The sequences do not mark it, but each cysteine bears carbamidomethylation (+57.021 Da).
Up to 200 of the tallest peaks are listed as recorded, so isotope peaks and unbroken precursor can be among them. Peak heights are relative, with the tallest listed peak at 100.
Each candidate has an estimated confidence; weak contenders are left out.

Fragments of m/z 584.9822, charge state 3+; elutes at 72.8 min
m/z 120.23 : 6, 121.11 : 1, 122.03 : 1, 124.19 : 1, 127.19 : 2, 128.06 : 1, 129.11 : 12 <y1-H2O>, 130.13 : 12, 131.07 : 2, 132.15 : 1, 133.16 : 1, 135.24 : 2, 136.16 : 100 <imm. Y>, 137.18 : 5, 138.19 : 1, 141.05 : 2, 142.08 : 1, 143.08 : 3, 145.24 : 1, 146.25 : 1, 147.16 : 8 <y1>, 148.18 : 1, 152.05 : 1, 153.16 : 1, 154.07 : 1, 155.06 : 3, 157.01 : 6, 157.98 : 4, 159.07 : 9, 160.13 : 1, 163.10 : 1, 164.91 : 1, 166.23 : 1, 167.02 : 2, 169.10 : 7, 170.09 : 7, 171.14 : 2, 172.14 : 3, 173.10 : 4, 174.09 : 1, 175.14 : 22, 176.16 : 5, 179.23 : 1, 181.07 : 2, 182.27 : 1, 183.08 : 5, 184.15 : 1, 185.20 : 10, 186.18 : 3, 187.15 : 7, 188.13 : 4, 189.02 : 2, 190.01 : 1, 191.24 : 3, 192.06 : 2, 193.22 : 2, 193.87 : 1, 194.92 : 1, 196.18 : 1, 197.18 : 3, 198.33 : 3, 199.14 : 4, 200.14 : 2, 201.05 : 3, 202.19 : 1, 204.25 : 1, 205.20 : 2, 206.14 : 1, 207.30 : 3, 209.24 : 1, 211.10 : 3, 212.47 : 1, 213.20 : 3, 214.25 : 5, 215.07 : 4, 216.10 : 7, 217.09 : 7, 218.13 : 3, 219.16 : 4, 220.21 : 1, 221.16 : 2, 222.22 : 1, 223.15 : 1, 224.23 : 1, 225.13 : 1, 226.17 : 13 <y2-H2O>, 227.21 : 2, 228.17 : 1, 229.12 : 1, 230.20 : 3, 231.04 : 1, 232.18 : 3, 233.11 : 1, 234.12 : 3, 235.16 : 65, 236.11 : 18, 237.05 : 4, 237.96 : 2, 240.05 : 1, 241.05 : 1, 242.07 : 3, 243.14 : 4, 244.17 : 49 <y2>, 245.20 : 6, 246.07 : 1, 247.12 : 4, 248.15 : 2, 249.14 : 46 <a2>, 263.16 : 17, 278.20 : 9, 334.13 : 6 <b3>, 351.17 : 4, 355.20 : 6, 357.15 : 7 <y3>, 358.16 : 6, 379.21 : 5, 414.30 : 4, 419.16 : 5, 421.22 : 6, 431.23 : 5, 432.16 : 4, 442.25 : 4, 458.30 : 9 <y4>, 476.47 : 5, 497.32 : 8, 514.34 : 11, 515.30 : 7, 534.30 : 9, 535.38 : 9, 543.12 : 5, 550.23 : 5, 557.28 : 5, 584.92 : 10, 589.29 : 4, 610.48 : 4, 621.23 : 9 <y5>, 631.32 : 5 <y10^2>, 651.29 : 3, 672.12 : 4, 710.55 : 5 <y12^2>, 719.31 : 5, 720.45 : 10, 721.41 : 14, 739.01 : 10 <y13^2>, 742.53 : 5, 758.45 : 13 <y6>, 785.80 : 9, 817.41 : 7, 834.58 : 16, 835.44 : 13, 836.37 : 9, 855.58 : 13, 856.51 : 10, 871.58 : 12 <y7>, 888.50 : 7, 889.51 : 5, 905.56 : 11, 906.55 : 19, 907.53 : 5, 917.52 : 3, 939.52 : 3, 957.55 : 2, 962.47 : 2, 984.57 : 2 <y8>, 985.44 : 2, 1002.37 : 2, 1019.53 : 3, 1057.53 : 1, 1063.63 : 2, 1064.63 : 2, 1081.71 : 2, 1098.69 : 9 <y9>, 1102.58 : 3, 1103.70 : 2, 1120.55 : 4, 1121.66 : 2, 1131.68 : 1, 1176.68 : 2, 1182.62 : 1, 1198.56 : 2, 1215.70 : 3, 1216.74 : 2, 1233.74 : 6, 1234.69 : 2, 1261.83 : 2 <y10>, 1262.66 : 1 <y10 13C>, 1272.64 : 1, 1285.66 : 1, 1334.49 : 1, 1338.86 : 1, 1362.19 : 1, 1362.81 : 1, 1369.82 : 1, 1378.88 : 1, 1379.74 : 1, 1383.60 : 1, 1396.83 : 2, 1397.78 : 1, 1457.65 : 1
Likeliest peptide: LYGGTYNLLHYTLPK (secure)
Molecular formula: C84H125N19O22
Precursor mass error: +0.1 ppm
Share of listed intensity explained: 30%
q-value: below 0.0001
Taxon: Mycolicibacterium smegmatis
Observed mass: 1751.925 Da
Order not shown by the fragments: L1-Y2, G4-T5

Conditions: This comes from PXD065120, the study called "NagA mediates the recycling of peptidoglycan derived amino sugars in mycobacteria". Taxonomy: Mycolicibacterium smegmatis. Digestion of the proteins employed trypsin. The mass spectrometer used for acquisition was Orbitrap Fusion. Low-resolution MS/MS; allow 0.5 m/z on fragment masses.